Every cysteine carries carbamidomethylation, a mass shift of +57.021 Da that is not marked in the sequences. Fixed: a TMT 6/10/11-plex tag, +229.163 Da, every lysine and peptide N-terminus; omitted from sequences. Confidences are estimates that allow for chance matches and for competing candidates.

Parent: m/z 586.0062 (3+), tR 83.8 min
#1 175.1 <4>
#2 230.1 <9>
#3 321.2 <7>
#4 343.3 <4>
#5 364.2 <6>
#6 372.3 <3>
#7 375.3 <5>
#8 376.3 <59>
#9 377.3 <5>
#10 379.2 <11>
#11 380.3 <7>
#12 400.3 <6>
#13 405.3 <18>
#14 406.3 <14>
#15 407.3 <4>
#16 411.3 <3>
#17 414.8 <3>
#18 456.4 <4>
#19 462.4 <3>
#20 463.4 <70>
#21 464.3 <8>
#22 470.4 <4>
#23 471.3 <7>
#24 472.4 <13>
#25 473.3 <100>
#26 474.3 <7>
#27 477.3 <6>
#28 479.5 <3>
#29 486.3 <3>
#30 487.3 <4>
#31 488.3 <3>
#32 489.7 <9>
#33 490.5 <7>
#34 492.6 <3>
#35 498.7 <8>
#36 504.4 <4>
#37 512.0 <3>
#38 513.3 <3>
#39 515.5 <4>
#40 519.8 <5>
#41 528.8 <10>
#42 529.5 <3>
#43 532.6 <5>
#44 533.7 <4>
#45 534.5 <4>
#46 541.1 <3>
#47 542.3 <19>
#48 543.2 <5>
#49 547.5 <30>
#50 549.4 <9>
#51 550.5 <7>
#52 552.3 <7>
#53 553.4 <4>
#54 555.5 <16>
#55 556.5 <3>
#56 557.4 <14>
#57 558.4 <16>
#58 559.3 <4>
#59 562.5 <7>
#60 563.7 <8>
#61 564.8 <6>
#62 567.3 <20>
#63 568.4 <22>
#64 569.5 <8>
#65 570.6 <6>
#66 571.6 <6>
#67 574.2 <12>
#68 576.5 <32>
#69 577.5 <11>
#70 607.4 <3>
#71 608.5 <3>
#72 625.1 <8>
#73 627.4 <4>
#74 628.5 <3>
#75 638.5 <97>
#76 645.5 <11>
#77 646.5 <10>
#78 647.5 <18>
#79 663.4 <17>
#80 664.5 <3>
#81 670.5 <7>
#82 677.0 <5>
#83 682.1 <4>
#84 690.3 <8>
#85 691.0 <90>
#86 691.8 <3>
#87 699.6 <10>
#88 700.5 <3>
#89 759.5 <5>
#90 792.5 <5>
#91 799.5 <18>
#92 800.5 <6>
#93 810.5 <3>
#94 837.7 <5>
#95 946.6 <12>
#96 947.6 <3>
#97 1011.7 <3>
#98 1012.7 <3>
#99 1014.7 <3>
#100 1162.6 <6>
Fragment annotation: y_1 (376.3) | y_1 M+1 (377.3) | b_5^2+ (400.3) | y_2 (463.4) | y_2 M+1 (464.3) | b_6^2+ (473.3) | y_6^2+ (479.5) | b_2 (486.3) | b_7^2+ (547.5) | b_3 (557.4) | y_3-H2O (558.4) | y_3-H2O M+1 (559.3) | y_3 (576.5) | y_3 M+1 (577.5) | b_9-H2O^2+ (638.5) | y_4-H2O (645.5) | b_9^2+ (647.5) | y_4 (663.4) | y_4 M+1 (664.5) | b_4 (670.5) | b_10^2+ (691.0) | b_5 (799.5) | b_5 M+1 (800.5) | y_5 (810.5) | b_6 (946.6) | b_6 M+1 (947.6)
Candidate: QQAIEFFSLSK
Confidence in the match: 99%
Mods: only the fixed ones | Calculated monoisotopic mass: 1754.9973 Da | Precursor error: -0.3 ppm | Explained intensity: 57% | Bonds covered: 9 of 10 | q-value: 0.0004 | Measured neutral mass: 1754.997 Da | Residues the ladder does not order: Q1-Q2

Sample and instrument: Taxon: Synechococcus elongatus PCC 7942 = FACHB-805. The peptides come from proteins digested with trypsin. Mass spectrometer Orbitrap Fusion Lumos, fragmentation CID. Fragment tolerance: 0.5 m/z.